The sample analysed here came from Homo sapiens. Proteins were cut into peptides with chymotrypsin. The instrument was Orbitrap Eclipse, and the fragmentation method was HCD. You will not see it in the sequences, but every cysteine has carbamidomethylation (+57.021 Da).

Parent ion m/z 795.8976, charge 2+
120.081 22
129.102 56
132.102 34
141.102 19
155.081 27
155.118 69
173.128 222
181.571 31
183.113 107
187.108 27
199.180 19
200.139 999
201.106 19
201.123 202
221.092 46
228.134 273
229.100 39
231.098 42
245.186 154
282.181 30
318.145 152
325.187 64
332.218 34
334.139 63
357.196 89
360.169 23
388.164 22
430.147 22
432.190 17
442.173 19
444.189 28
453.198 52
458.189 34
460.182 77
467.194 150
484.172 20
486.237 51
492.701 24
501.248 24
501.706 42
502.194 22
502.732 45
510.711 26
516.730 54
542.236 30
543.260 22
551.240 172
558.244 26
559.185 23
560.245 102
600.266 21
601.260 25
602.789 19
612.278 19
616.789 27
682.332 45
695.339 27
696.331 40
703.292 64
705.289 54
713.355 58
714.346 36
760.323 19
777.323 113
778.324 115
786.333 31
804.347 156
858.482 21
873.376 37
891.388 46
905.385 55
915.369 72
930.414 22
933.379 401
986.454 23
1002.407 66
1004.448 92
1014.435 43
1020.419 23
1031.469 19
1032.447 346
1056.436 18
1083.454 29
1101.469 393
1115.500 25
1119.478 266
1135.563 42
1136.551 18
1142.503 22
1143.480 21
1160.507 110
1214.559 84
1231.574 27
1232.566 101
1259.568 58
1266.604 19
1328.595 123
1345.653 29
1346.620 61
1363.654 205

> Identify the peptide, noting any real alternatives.
NLPMKEGCTEVSLL - 99%

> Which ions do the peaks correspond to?
a2 200.139, b2 228.134, y12 1363.654, y2 245.186, b12-H2O 1328.595, b10 1160.507, int(PMK) 357.196, int(PMKEGC) 703.292, b3 325.187, b12 1346.620, b11 1259.568, int(PMKE) 486.237, y12 2+ 682.332, b9-NH3 1014.435, y10 1135.563, b6-NH3 696.331, y1 132.102, y3 332.218, y12-H2O 1345.653, a11 1231.574, int(PMKEG) 543.260, b8 930.414, b10-H2O 1142.503, b10-NH3 1143.480, y11 1266.604, b9 1031.469

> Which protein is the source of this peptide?
Heterogeneous nuclear ribonucleoprotein U-like protein 2 (HNRNPUL2, Q1KMD3), residues 301 to 314.